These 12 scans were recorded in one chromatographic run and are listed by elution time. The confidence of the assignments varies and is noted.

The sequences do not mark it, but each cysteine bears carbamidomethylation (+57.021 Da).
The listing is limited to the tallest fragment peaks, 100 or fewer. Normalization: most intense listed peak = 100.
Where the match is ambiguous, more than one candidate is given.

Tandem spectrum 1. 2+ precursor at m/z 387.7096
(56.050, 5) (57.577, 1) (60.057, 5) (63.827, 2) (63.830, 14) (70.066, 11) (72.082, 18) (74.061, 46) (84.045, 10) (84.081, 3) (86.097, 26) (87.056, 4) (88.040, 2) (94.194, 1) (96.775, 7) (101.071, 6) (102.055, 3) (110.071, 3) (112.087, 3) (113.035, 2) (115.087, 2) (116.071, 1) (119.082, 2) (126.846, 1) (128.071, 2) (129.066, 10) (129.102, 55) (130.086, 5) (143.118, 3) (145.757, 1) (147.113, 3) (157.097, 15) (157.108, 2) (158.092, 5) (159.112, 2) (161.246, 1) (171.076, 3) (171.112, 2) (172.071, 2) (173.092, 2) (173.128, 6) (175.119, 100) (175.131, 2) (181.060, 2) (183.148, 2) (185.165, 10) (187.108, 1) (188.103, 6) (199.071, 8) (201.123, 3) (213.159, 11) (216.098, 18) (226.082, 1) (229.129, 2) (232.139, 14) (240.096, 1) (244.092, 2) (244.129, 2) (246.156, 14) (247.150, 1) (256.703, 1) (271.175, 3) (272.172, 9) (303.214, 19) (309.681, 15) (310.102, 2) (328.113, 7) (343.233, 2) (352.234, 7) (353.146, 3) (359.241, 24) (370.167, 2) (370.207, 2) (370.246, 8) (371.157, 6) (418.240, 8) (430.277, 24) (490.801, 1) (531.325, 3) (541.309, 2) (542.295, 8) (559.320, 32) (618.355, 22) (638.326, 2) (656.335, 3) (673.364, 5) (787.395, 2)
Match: TNEALAR
Probability: 0.99
Competing matches: none found
PTMs: none | Error: +1.9 ppm | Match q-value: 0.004
What each peak is:
175.119 y1
246.156 y2
359.241 y3
430.277 y4
559.320 y5
673.364 y6
216.098 b2
157.108 y1-H2O
158.092 y1-NH3
229.129 y2-NH3
541.309 y5-H2O
542.295 y5-NH3
656.335 y6-NH3
199.071 b2-NH3
328.113 b3-NH3
74.061 a1
188.103 a2
226.082 int. NE-H2O
244.092 int. NE
84.045 imm. E-H2O
86.097 imm. L/I
87.056 imm. N
102.055 imm. E
112.087 imm. R-NH3

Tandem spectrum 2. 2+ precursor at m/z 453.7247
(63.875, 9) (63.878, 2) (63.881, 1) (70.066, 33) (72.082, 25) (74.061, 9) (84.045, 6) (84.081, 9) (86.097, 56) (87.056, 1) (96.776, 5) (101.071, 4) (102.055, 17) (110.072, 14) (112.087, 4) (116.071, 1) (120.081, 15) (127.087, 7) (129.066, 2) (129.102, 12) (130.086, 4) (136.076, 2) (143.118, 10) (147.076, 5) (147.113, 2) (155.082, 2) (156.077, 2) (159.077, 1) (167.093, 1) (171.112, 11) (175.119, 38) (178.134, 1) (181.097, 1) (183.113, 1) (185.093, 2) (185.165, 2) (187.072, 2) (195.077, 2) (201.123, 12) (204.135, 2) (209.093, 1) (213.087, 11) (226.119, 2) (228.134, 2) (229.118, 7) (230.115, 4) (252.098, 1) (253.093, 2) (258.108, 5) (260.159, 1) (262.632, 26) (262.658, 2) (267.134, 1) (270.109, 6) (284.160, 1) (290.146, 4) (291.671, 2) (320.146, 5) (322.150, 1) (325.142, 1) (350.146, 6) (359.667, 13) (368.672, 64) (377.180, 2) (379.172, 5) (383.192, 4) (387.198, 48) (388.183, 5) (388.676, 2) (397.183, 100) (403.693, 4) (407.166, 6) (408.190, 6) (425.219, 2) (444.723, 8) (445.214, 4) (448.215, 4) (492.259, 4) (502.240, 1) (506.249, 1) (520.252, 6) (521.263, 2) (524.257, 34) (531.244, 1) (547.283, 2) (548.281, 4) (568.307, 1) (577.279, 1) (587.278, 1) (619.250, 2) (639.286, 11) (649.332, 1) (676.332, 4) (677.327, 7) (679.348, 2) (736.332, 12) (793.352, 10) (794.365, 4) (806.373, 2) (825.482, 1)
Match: LGPDHPDR
Probability: 0.99
Competing matches: none found
PTMs: none | Error: -0.8 ppm | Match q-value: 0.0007
What each peak is:
175.119 y1
290.146 y2
387.198 y3
524.257 y4
262.632 y4^2
639.286 y5
320.146 y5^2
736.332 y6
368.672 y6^2
793.352 y7
397.183 y7^2
171.112 b2
383.192 b4
520.252 b5
506.249 y4-H2O
359.667 y6-H2O^2
502.240 b5-H2O
143.118 a2
492.259 a5
444.723 parent-H2O^2
445.214 parent-NH3^2
127.087 int. GP-CO
155.082 int. GP
185.093 int. PD-CO
213.087 int. PD
253.093 int. DH
270.109 int. GPD
350.146 int. PDH
407.166 int. GPDH
70.066 imm. P
86.097 imm. L/I
110.072 imm. H
112.087 imm. R-NH3

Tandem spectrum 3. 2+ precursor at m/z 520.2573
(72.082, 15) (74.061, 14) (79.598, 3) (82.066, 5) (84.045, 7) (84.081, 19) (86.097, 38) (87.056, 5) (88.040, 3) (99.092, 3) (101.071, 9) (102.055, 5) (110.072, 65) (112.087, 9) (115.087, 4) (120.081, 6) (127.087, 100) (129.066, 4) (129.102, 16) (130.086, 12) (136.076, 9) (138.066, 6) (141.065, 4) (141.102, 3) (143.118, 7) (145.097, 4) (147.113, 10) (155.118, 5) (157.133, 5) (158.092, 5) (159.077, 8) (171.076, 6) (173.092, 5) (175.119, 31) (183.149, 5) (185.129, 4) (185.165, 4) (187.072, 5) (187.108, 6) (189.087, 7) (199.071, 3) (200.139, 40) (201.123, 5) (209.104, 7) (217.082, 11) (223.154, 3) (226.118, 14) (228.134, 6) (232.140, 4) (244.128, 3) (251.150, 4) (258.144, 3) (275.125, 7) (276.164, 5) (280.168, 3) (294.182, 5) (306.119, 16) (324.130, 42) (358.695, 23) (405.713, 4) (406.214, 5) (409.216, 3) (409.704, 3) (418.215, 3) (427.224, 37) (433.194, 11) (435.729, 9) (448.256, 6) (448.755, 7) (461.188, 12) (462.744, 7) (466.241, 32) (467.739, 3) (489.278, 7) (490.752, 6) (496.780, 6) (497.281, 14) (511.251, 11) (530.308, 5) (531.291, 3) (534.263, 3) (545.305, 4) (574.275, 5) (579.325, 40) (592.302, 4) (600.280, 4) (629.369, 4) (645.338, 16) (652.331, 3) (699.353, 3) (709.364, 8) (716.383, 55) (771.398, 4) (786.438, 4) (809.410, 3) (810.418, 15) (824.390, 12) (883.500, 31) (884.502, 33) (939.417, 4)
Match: DAHHLGFSR
Probability: 0.99
Competing matches: none found
PTMs: none | Error: +0.5 ppm | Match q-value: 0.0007
What each peak is:
175.119 y1
409.216 y3
466.241 y4
579.325 y5
716.383 y6
358.695 y6^2
427.224 y7^2
462.744 y8^2
187.072 b2
324.130 b3
461.188 b4
574.275 b5
158.092 y1-NH3
699.353 y6-NH3
418.215 y7-H2O^2
306.119 b3-H2O
88.040 a1
159.077 a2
433.194 a4
511.251 parent-H2O^2
209.104 int. AH
223.154 int. HL-CO
251.150 int. HL
275.125 int. HH
86.097 imm. L/I
110.072 imm. H
112.087 imm. R-NH3
120.081 imm. F

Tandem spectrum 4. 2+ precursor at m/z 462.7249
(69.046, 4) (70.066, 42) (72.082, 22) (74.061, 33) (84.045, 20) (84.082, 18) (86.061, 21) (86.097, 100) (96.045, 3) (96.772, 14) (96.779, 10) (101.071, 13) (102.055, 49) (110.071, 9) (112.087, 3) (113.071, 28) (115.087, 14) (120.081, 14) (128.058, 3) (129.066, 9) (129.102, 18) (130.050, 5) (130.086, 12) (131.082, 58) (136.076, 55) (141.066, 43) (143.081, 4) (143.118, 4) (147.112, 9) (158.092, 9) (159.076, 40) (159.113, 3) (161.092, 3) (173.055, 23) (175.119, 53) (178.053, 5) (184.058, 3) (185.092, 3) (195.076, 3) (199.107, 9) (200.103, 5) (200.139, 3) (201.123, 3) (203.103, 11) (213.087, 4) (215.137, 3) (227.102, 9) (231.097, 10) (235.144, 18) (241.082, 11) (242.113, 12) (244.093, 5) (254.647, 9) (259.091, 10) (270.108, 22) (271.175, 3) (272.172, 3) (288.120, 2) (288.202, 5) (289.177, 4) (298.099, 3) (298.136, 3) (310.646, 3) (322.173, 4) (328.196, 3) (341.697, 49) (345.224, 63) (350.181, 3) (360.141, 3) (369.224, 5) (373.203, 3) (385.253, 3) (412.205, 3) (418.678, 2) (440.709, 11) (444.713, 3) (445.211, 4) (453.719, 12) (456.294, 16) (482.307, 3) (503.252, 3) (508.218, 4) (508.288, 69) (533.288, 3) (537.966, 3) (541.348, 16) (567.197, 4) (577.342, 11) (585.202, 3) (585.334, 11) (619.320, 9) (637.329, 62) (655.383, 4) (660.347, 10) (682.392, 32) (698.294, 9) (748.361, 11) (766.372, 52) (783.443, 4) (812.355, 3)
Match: GTEEYGIR
Probability: 0.99
Competing matches: none found
PTMs: none | Error: +0.4 ppm | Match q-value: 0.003
What each peak is:
175.119 y1
288.202 y2
345.224 y3
508.288 y4
254.647 y4^2
637.329 y5
766.372 y6
159.076 b2
288.120 b3
158.092 y1-NH3
271.175 y2-NH3
328.196 y3-NH3
619.320 y5-H2O
748.361 y6-H2O
141.066 b2-H2O
270.108 b3-H2O
131.082 a2
453.719 parent-H2O^2
203.103 int. TE-CO
213.087 int. TE-H2O
231.097 int. TE
241.082 int. EE-H2O
259.091 int. EE
360.141 int. TEE
74.061 imm. T
84.045 imm. E-H2O
86.097 imm. L/I
102.055 imm. E
112.087 imm. R-NH3
136.076 imm. Y

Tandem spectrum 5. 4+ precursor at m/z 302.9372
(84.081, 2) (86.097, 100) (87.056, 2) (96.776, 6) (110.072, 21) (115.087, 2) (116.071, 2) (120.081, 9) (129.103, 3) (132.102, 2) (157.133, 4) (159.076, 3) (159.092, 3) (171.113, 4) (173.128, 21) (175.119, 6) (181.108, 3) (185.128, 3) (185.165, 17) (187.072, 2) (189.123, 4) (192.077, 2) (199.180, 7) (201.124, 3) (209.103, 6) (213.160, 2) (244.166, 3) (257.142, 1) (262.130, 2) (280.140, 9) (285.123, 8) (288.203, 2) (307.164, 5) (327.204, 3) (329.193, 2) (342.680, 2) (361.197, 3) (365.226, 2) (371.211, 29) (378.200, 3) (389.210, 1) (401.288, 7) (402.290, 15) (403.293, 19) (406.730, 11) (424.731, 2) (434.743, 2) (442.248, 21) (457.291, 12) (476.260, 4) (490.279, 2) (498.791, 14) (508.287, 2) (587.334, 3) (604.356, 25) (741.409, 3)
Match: VILAAHFGRPK
Probability: 0.50
Competing matches: VLLAAHFGRPK [0.50]
Mass alone cannot separate the I and L versions.
What each peak is for the leading candidate:
244.166 y2
457.291 y4
604.356 y5
741.409 y6
371.211 y6^2
406.730 y7^2
442.248 y8^2
498.791 y9^2
213.160 b2
129.103 y1-H2O
587.334 y5-NH3
490.279 y9-NH3^2
185.165 a2
157.133 int. LA-CO
181.108 int. AH-CO
185.128 int. LA
209.103 int. AH
280.140 int. AAH
361.197 int. FGR
84.081 imm. K-NH3
86.097 imm. L/I
110.072 imm. H
120.081 imm. F

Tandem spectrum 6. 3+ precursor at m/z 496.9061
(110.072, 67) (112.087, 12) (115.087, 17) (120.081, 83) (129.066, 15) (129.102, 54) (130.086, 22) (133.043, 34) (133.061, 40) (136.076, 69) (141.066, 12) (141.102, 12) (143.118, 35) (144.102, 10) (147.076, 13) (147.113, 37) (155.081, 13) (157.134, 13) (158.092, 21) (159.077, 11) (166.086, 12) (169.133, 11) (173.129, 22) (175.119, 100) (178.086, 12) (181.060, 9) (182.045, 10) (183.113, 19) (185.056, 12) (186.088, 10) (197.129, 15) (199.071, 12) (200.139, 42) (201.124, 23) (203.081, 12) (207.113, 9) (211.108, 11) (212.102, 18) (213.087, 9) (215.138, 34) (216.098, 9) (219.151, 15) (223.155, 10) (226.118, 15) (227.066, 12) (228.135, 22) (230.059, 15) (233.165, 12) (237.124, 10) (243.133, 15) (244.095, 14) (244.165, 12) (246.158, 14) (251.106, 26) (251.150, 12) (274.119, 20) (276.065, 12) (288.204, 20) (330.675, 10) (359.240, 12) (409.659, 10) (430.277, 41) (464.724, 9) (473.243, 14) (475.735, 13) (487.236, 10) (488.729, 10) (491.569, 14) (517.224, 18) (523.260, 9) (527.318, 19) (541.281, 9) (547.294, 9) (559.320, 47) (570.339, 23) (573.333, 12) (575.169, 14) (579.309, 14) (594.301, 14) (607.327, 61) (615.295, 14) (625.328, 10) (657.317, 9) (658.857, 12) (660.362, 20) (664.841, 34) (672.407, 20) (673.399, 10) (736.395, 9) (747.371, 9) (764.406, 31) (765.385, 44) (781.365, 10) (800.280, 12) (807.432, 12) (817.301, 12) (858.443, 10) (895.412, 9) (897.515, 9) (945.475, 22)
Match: CDCRPQLEAALR
Probability: 0.99
Competing matches: none found
PTMs: only the fixed ones | Error: -0.6 ppm | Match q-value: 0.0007
What each peak is:
175.119 y1
288.204 y2
359.240 y3
430.277 y4
559.320 y5
672.407 y6
897.515 y8
607.327 y10^2
664.841 y11^2
276.065 b2
817.301 b6
158.092 y1-NH3
575.169 b4-NH3
800.280 b6-NH3
133.043 a1
112.087 imm. R-NH3

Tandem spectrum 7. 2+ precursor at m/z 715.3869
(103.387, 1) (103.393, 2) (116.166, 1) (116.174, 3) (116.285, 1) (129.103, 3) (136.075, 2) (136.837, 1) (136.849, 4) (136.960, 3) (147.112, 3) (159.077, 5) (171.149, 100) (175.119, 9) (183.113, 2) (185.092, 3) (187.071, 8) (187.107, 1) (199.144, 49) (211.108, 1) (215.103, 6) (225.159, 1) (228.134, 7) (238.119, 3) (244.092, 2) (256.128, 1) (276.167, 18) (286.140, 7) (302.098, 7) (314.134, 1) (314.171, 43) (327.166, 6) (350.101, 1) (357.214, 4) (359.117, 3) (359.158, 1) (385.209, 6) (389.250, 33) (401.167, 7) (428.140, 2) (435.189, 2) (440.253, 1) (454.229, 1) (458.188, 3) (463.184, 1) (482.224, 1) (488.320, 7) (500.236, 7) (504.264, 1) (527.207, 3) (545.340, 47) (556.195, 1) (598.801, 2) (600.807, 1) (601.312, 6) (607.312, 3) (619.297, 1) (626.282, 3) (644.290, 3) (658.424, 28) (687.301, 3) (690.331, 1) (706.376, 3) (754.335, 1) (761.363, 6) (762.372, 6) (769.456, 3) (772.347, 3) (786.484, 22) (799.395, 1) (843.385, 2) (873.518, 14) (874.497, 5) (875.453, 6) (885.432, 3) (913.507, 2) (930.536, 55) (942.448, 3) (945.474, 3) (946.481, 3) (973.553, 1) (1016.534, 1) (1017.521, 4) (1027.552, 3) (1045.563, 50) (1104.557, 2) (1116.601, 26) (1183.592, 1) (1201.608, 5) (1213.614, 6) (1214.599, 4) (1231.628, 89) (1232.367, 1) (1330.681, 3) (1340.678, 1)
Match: VVDADGSQLGVITR
Probability: 0.99
Competing matches: none found
PTMs: none | Error: +1.4 ppm | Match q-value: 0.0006
What each peak is:
175.119 y1
276.167 y2
389.250 y3
488.320 y4
545.340 y5
658.424 y6
786.484 y7
873.518 y8
930.536 y9
1045.563 y10
1116.601 y11
1231.628 y12
199.144 b2
314.171 b3
385.209 b4
500.236 b5
644.290 b7
772.347 b8
885.432 b9
942.448 b10
769.456 y7-NH3
913.507 y9-NH3
1027.552 y10-H2O
1213.614 y12-H2O
1214.599 y12-NH3
607.312 y12-H2O^2
482.224 b5-H2O
626.282 b7-H2O
754.335 b8-H2O
171.149 a2
357.214 a4
706.376 parent-H2O^2
159.077 int. DA-CO
187.071 int. DA
187.107 int. VD-CO
215.103 int. VD
244.092 int. ADG
286.140 int. VDA
302.098 int. DAD
359.117 int. DADG
401.167 int. VDAD

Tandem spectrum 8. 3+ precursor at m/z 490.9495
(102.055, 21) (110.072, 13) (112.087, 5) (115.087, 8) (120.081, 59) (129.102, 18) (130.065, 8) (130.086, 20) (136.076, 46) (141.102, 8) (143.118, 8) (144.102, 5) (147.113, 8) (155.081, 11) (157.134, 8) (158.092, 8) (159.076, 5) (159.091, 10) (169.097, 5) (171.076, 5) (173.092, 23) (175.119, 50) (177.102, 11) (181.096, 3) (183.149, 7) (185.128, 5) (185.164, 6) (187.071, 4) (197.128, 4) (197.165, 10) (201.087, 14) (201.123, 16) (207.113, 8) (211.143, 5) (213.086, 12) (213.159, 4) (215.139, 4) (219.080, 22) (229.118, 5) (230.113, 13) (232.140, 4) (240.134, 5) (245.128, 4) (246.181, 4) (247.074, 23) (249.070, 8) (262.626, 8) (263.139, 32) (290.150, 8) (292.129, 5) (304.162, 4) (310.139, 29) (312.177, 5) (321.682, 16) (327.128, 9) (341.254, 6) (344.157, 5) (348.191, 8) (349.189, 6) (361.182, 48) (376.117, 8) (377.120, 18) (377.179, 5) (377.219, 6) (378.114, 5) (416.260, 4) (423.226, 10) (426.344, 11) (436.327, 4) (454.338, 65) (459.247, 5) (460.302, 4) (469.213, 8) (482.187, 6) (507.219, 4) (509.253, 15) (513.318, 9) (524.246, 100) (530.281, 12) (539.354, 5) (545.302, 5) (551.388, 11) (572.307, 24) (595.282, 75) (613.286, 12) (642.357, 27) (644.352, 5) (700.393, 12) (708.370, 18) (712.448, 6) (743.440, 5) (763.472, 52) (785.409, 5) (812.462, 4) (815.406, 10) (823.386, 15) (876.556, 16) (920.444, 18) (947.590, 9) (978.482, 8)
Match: KLVIPPDLAYGER
Probability: 0.99
Competing matches: none found
PTMs: none | Error: +1.7 ppm | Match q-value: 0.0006
What each peak is:
175.119 y1
304.162 y2
361.182 y3
181.096 y3^2
524.246 y4
262.626 y4^2
595.282 y5
708.370 y6
823.386 y7
920.444 y8
509.253 y9^2
341.254 b3
454.338 b4
551.388 b5
763.472 b7
876.556 b8
947.590 b9
158.092 y1-NH3
344.157 y3-NH3
507.219 y4-NH3
436.327 b4-H2O
426.344 a4
157.134 int. LA-CO
159.076 int. GE-CO
183.149 int. IP-CO
185.128 int. LA
185.164 int. LV-CO
187.071 int. GE
201.123 int. DL-CO
211.143 int. IP
213.086 int. PD
213.159 int. LV
229.118 int. DL
292.129 int. AYG
310.139 int. PPD
348.191 int. LAY
423.226 int. IPPD
102.055 imm. E
112.087 imm. R-NH3
136.076 imm. Y

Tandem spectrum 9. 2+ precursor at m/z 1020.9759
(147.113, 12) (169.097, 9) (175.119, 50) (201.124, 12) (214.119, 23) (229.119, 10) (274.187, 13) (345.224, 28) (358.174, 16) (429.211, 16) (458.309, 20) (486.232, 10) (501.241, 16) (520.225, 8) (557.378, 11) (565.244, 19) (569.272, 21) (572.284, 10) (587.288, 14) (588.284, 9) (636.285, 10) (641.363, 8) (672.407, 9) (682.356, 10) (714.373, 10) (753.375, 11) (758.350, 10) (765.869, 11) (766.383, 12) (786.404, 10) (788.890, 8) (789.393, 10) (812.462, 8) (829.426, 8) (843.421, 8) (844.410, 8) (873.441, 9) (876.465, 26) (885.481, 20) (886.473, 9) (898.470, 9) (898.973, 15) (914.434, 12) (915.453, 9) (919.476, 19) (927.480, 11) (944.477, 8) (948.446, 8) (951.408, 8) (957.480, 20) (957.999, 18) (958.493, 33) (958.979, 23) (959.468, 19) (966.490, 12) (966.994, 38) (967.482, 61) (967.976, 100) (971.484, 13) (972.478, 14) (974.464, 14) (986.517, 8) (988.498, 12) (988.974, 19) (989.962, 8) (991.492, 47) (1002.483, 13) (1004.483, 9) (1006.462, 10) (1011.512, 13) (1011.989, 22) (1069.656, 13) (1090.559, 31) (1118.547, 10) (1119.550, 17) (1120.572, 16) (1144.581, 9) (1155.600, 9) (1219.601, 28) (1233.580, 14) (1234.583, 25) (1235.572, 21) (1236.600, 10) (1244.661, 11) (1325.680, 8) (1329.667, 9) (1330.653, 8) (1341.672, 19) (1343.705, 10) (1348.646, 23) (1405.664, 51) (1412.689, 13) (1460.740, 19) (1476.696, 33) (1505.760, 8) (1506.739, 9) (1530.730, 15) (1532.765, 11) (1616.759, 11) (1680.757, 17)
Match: AAAFGM[+15.9949]AGEEVDGM[+15.9949]DVLAVR
Probability: 0.98
Competing matches: none found
PTMs: oxidation on M6 and oxidation on M14 | Error: +3.9 ppm | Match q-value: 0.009
What each peak is:
175.119 y1
274.187 y2
345.224 y3
458.309 y4
557.378 y5
672.407 y6
876.465 y8
991.492 y9
1090.559 y10
1219.601 y11
1348.646 y12
1405.664 y13
1476.696 y14
1680.757 y16
214.119 b3
565.244 b6
636.285 b7
812.462 y8-CH4SO
974.464 y9-NH3
1155.600 y11-CH4SO
1341.672 y13-CH4SO
1616.759 y16-CH4SO
572.284 b7-CH4SO
758.350 b9-CH4SO
988.974 parent-CH4SO^2

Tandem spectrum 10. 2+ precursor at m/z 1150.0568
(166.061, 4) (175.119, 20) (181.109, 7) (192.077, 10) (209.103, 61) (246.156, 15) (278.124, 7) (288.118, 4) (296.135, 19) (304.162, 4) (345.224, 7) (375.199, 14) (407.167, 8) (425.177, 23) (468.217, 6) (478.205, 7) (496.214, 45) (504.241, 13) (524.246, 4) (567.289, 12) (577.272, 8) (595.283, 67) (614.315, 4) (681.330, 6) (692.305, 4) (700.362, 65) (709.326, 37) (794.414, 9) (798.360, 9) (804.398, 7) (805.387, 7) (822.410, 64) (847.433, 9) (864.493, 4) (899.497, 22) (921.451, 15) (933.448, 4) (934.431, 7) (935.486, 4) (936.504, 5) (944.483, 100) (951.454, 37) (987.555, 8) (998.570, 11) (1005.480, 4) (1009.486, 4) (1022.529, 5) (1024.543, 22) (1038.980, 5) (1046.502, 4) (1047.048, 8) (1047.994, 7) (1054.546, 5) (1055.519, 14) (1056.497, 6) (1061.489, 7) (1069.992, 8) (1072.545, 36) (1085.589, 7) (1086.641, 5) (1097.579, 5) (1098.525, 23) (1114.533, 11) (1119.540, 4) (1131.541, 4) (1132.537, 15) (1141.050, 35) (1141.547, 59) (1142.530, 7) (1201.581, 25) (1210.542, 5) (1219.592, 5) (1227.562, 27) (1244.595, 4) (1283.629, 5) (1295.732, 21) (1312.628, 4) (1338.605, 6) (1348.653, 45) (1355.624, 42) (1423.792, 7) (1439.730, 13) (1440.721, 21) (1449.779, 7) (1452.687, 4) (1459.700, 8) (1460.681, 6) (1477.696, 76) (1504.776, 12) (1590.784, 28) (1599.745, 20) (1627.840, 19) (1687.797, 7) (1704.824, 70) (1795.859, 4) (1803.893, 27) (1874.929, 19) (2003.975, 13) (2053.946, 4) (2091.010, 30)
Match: AHSEAVNIEFEQPFPVEEAR
Probability: 0.99
Competing matches: none found
PTMs: none | Error: +3.2 ppm | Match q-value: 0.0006
What each peak is:
175.119 y1
246.156 y2
375.199 y3
504.241 y4
700.362 y6
847.433 y7
944.483 y8
1072.545 y9
1201.581 y10
1348.653 y11
1477.696 y12
1590.784 y13
1704.824 y14
1803.893 y15
1874.929 y16
2003.975 y17
2091.010 y18
1114.533 y19^2
209.103 b2
296.135 b3
425.177 b4
496.214 b5
595.283 b6
709.326 b7
822.410 b8
951.454 b9
1098.525 b10
1227.562 b11
1355.624 b12
1452.687 b13
1599.745 b14
1795.859 b16
2053.946 b18
1055.519 y9-NH3
1460.681 y12-NH3
1687.797 y14-NH3
278.124 b3-H2O
407.167 b4-H2O
478.205 b5-H2O
577.272 b6-H2O
692.305 b7-NH3
804.398 b8-H2O
805.387 b8-NH3
933.448 b9-H2O
934.431 b9-NH3
1210.542 b11-NH3
1338.605 b12-NH3
181.109 a2
468.217 a5
567.289 a6
681.330 a7
794.414 a8
1141.050 parent-H2O^2
1141.547 parent-NH3^2
288.118 int. SEA

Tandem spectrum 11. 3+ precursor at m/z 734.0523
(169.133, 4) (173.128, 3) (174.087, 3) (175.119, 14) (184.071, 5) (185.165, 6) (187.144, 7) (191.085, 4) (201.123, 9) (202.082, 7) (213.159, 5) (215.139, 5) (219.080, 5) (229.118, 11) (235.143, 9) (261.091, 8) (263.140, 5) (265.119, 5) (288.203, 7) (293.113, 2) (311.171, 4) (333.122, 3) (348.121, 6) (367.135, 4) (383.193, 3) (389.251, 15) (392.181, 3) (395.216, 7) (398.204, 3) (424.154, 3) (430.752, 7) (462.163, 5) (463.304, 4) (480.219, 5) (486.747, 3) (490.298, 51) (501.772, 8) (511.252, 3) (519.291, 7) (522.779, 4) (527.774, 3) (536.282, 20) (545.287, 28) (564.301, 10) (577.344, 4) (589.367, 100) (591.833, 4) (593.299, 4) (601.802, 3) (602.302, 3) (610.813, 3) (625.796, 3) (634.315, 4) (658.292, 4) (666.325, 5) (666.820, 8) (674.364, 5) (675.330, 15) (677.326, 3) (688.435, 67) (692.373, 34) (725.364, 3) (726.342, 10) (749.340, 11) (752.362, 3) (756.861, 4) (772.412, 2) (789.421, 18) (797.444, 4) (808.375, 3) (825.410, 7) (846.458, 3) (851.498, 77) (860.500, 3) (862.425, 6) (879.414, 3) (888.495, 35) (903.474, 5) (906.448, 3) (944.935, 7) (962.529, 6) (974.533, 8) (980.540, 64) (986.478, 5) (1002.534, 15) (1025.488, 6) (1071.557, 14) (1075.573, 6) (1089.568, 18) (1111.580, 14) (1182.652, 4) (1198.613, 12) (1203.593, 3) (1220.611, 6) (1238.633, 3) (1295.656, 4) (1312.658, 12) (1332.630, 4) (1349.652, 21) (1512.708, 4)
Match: VLLHNDPVNTMDYVVTTLR
Probability: 0.99
Competing matches: none found
PTMs: none | Error: -0.3 ppm | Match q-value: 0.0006
What each peak is:
175.119 y1
288.203 y2
389.251 y3
490.298 y4
589.367 y5
688.435 y6
851.498 y7
1198.613 y10
1312.658 y11
213.159 b2
463.304 b4
577.344 b5
692.373 b6
789.421 b7
395.216 b7^2
888.495 b8
1002.534 b9
501.772 b9^2
1349.652 b12
675.330 b12^2
1512.708 b13
756.861 b13^2
906.448 b16^2
674.364 b6-H2O
1332.630 b12-NH3
666.325 b12-H2O^2
666.820 b12-NH3^2
185.165 a2
860.500 a8
173.128 int. VT-CO
187.144 int. TL-CO
201.123 int. VT
215.139 int. TL
235.143 int. YV-CO
263.140 int. YV
311.171 int. PVN
348.121 int. TMD
367.135 int. HND
462.163 int. NTMD
480.219 int. LHND

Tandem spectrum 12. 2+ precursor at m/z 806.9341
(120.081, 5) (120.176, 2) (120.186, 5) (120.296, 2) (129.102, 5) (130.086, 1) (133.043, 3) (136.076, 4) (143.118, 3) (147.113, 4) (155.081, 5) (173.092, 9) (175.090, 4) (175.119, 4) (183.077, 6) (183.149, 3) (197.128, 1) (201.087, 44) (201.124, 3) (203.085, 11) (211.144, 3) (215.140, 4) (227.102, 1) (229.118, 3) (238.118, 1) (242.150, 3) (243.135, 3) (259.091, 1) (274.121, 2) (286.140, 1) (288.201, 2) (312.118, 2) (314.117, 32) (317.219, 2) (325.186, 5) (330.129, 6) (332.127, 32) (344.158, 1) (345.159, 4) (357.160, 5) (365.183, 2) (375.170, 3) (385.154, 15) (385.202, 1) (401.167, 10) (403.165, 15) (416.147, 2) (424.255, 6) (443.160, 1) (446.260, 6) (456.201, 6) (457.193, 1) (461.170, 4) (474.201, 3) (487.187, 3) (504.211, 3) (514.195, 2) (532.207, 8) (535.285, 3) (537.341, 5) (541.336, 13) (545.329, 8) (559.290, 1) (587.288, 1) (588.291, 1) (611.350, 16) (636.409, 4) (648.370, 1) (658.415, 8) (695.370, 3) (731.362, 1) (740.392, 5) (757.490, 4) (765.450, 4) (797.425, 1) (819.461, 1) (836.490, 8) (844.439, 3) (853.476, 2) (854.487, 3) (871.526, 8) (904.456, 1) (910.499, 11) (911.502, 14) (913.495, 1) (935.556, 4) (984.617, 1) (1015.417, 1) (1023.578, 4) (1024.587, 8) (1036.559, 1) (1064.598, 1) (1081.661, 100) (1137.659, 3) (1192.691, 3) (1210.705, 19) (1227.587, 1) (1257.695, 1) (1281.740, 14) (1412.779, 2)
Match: EAMAEPLNVIVEAVK
Probability: 0.99
Competing matches: none found
PTMs: none | Error: -0.3 ppm | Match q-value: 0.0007
What each peak is:
147.113 y1
317.219 y3
446.260 y4
545.329 y5
658.415 y6
871.526 y8
984.617 y9
1081.661 y10
541.336 y10^2
1210.705 y11
1281.740 y12
1412.779 y13
201.087 b2
332.127 b3
403.165 b4
532.207 b5
129.102 y1-H2O
130.086 y1-NH3
1192.691 y11-H2O
183.077 b2-H2O
314.117 b3-H2O
385.154 b4-H2O
514.195 b5-H2O
173.092 a2
375.170 a4
504.211 a5
175.090 int. AM-CO
183.149 int. PL-CO
201.124 int. VE-CO
203.085 int. AM
211.144 int. PL
227.102 int. EP
229.118 int. VE
274.121 int. AMA
325.186 int. PLN
424.255 int. PLNV
537.341 int. PLNVI
636.409 int. PLNVIV

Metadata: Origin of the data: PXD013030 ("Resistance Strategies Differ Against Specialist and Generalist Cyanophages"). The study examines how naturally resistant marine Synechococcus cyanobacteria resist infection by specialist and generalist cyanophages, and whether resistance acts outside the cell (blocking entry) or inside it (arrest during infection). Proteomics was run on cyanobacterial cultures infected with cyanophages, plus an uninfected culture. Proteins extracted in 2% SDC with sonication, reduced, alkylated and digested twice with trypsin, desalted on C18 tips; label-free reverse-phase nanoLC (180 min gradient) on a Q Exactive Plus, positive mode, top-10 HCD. Conditions of this sample: organism: Synechococcus; treatment: cyanophage infection. Proteolytic enzyme: trypsin. The experiment used HCD for fragmentation.